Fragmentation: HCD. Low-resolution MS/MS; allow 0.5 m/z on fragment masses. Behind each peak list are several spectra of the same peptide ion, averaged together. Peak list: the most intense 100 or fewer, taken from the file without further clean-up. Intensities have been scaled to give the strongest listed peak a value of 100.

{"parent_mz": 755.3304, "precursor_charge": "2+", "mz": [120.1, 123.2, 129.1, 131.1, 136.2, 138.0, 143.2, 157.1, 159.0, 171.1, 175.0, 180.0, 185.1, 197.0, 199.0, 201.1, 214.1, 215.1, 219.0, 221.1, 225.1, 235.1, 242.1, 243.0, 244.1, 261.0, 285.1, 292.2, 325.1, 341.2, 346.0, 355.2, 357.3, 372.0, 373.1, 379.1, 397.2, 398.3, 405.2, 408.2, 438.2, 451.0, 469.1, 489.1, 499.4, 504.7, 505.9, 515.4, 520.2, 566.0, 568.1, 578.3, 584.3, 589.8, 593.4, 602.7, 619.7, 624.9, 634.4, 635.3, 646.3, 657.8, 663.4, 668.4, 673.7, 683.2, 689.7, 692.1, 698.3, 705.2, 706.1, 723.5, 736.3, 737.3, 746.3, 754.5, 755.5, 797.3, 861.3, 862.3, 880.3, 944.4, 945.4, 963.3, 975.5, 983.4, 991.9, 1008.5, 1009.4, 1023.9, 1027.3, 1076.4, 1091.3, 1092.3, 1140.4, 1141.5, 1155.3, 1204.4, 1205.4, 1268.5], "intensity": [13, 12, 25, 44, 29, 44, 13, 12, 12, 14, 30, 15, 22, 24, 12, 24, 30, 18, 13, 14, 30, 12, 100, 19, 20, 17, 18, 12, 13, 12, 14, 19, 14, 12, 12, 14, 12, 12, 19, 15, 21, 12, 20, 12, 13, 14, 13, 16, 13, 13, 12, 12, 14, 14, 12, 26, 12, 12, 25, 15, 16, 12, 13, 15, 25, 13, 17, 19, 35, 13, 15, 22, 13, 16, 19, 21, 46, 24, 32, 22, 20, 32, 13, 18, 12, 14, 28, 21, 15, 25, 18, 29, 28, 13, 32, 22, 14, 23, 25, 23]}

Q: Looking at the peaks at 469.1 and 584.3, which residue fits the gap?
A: The difference is 115.2, which corresponds to aspartate (D), residue mass 115.0.

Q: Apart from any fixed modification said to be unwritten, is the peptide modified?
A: Yes, it is modified: oxidation on M4, oxidation on M5 and oxidation on M9.

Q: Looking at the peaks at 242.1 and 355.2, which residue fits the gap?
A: gap=113.1; residue=leucine or isoleucine (L/I); residue mass=113.1

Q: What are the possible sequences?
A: LQLM[Oxidation]M[Oxidation]YNDM[Oxidation]FR (prob. 99%)

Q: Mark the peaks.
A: 175.0 y1 | 469.1 y3 | 584.3 y4 | 698.3 y5 | 861.3 y6 | 504.7 y7^2 | 1155.3 y8 | 578.3 y8^2 | 1268.5 y9 | 242.1 b2 | 355.2 b3 | 157.1 y1-H2O | 225.1 b2-NH3 | 214.1 a2 | 746.3 p-H2O^2 | 120.1 F immonium | 136.2 Y immonium | 862.3 y6 13C

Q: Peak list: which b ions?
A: b2 and b3.

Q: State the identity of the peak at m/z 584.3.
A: For m/z 584.3, the assignment is y4: the last 4 residues (DMFR), charge 1+.

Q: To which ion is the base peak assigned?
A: The signal at m/z 242.1 is annotated b2: the first 2 residues (LQ), charge 1+.

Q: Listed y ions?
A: y1, y3, y4, y5, y6, y7, y8 and y9.